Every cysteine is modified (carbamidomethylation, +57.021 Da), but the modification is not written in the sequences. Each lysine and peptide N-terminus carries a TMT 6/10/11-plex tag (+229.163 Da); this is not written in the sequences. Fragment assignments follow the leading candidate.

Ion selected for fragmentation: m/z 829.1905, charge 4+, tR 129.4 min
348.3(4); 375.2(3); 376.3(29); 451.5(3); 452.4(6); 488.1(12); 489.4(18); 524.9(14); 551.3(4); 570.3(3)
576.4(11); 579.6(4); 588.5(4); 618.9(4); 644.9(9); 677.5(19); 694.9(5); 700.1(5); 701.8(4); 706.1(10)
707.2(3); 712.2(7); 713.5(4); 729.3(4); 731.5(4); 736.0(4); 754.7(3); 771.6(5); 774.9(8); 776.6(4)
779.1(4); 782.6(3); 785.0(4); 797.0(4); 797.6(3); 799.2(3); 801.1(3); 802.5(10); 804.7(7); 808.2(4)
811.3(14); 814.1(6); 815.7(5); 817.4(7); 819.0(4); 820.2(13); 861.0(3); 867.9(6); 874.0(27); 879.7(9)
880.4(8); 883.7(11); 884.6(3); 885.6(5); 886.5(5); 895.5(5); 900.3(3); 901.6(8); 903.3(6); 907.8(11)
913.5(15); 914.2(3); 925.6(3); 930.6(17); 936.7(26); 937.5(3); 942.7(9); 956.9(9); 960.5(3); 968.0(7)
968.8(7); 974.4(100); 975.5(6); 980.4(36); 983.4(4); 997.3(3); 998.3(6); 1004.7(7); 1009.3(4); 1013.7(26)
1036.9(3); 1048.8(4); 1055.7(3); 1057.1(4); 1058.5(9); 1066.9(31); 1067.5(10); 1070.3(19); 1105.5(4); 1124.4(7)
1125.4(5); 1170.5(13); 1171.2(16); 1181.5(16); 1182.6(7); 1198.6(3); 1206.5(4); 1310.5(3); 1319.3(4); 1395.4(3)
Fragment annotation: {"y1": 376.3, "y2": 489.4, "y3": 576.4, "y4": 677.5, "y5": 776.6, "y7²⁺": 488.1, "y10²⁺": 644.9, "y12²⁺": 774.9, "y17²⁺": 1066.9, "b5": 731.5, "b6": 802.5, "b9": 1181.5, "b13²⁺": 819.0, "b14²⁺": 883.7, "b15²⁺": 956.9, "b16²⁺": 1013.7, "b17²⁺": 1070.3, "b19²⁺": 1170.5, "b9 13C": 1182.6}
Likeliest peptide: GLETTATYDPETQEFILNSPTVTSIK
Reliability: 0.99
Other candidates: none
Monoisotopic mass: 3312.7383 Da; Precursor error: -1.6 ppm; Intensity explained: 29%; Bonds covered: 14 of 25; Protein: Peroxisomal acyl-coenzyme A oxidase 1 (ACOX1, Q15067); Location: 149-174; Taxon: Homo sapiens; Order taken from the database: G1-T5, T7-D9, P10-Q13, N18-S19, P20-T21

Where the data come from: The sample comes from Homo sapiens. Peptides were generated by digestion with trypsin. Acquisition: CID on Orbitrap Fusion Lumos. Expect fragment mass errors of up to 0.5 m/z.